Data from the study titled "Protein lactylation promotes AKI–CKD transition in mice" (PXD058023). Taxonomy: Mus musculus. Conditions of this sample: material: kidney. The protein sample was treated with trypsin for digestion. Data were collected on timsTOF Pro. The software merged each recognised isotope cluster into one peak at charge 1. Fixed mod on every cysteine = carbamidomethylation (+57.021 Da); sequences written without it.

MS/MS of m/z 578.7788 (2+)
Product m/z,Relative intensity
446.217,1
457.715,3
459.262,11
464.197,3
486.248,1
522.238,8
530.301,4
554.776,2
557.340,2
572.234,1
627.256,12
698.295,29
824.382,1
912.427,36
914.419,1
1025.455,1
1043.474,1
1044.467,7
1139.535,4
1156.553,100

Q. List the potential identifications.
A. LMK[+86.0368]AYCER
ID confidence: highly likely, 90%

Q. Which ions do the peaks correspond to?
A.
464.197 → y(3) +CER
627.256 → y(4) +Y
698.295 → y(5) +A
912.427 → y(6) +K[+86.0368]
1043.474 → y(7) +M
522.238 → y(7)^2
459.262 → b(3) +LMK[+86.0368]
530.301 → b(4) +A
1025.455 → y(7)-H2O
1156.553 → parent